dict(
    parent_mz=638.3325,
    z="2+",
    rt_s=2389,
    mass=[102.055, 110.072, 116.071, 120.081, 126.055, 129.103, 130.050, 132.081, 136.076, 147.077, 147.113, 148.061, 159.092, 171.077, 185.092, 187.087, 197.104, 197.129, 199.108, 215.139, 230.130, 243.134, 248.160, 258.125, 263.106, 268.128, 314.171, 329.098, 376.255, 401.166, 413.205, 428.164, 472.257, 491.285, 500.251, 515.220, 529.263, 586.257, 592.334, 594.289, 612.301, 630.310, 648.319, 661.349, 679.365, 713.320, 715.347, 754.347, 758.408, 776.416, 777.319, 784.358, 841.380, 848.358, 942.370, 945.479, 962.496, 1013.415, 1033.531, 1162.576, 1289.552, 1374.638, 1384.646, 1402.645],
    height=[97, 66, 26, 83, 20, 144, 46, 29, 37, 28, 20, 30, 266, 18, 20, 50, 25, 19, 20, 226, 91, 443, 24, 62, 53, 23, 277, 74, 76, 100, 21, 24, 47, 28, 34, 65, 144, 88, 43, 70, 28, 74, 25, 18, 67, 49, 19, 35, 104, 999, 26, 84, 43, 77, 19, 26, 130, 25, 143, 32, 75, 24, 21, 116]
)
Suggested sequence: LEAWPSTDKTK
Certainty: 0.99
Modified residues: none; Calculated monoisotopic mass: 1274.6507 Da; Mass error: -0.2 ppm; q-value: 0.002; Taxon: Homo sapiens; Measured neutral mass: 1274.650 Da
Interpreted peaks:
102.055 → imm(E)
129.103 → y1-H2O
147.113 → y1
159.092 → imm(W)
185.092 → int(PS)
215.139 → a2
230.130 → int(AW-CO)
243.134 → b2
248.160 → y2
258.125 → int(AW)
314.171 → b3
376.255 → y3
401.166 → int(PSTD)
472.257 → a4
491.285 → y4
500.251 → b4
529.263 → int(PSTDK)
592.334 → y5
630.310 → int(PSTDKT)
661.349 → y6-H2O
679.365 → y6
758.408 → y7-H2O
776.416 → y7
962.496 → y8
1033.531 → y9
1162.576 → y10

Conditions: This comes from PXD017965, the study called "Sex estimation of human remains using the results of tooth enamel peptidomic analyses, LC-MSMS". Sampled organism(s): Homo sapiens. Recorded for this sample: material: tooth enamel (archaeological remains). Note that the peptides were measured with no protease digestion. Measured on Q Exactive.